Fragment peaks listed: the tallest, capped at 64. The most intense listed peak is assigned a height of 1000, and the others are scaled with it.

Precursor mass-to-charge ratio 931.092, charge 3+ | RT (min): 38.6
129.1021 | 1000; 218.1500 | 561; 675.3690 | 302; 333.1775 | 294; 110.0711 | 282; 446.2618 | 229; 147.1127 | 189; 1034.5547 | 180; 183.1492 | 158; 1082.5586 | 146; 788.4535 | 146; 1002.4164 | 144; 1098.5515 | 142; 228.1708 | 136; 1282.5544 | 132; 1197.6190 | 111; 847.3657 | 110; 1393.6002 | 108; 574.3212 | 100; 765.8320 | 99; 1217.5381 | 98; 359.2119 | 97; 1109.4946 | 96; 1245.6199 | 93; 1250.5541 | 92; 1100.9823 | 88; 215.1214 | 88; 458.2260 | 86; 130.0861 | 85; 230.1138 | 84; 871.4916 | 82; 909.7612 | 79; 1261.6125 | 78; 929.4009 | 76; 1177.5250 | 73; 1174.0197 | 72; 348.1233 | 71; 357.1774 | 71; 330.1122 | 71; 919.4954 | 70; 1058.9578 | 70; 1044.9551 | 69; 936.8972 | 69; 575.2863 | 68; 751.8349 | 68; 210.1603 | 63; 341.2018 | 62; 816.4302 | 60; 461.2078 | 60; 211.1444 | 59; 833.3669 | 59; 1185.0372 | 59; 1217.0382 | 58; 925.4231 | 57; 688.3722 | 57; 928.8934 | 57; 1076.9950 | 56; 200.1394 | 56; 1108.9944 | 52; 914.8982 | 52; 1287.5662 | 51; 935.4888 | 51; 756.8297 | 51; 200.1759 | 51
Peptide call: KVMSELQDMDESHYYM[+15.9949]ITQLDAK
Posterior probability: 0.99
PTMs: oxidation on M16; Theoretical neutral mass: 2790.2551 Da; Explained intensity: 88%; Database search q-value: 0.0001; Order taken from the database: K1-V2, S4-E5, D8-D10, E11-S12
Fragment annotation:
147.1127 y1
218.1500 y2
333.1775 y3
446.2618 y4
574.3212 y5
675.3690 y6
788.4535 y7
935.4888 y8
1098.5515 y9
1261.6125 y10
1108.9944 y18 2+
1217.0382 y20 2+
1282.5544 y21 2+
228.1708 b2
359.2119 b3
575.2863 b5
688.3722 b6
816.4302 b7
1177.5250 b10
1393.6002 b12
765.8320 b13 2+
847.3657 b14 2+
928.8934 b15 2+
1002.4164 b16 2+
1058.9578 b17 2+
1287.5662 b21 2+
129.1021 y1-H2O
130.0861 y1-NH3
200.1394 y2-H2O
215.1214 y4-NH3 2+
871.4916 y8-CH4SO
1034.5547 y9-CH4SO
1197.6190 y10-CH4SO
1076.9950 y18-CH4SO 2+
1185.0372 y20-CH4SO 2+
1250.5541 y21-CH4SO 2+
210.1603 b2-H2O
211.1444 b2-NH3
341.2018 b3-H2O
756.8297 b13-H2O 2+
200.1759 a2
909.7612 precursor-CH4SO 3+
925.4231 precursor-NH3 3+
230.1138 int(TQ)
330.1122 int(MSE-H2O)
348.1233 int(MSE)
357.1774 int(LQD)
458.2260 int(SELQ)
461.2078 int(MSEL)
110.0711 immonium H
929.4009 b15 2+ iso1
1109.4946 y18 2+ iso1
1217.5381 y20 2+ iso1

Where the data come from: Sampled organism(s): Prevotella intermedia ATCC 25611 = DSM 20706. The sample: strain: ATCC 25611. The proteins had been digested by trypsin. MS/MS acquired on Orbitrap Fusion Lumos.